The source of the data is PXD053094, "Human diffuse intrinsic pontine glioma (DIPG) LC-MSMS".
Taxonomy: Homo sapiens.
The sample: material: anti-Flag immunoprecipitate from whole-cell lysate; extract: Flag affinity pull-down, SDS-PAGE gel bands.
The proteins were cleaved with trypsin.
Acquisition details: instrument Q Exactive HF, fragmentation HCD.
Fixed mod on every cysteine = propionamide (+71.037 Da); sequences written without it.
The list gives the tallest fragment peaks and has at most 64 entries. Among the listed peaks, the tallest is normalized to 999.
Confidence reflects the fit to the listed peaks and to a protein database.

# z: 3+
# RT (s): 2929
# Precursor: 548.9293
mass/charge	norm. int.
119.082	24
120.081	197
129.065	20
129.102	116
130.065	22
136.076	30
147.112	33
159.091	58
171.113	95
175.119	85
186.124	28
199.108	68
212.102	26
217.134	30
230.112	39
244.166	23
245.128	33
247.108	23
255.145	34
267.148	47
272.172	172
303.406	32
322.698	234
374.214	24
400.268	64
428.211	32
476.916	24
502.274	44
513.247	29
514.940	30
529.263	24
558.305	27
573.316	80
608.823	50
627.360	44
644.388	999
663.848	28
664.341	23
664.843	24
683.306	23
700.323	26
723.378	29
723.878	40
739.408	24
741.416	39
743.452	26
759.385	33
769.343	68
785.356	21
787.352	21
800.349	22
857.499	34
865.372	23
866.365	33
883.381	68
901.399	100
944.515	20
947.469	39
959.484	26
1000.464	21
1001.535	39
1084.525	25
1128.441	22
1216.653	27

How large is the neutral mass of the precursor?
Take the m/z, subtract 1.00728, multiply what remains by 3, and you get 1643.766 Da.

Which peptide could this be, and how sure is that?
#1 FFEHHSTWAQAQR [99%]

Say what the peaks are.
imm. F (120.08), imm. W (159.09), y1 (175.12), a2 (267.15), y3 (374.21), y4 (502.27), y5 (573.32), y6 (759.39), y8 (947.47), y9 (1084.53)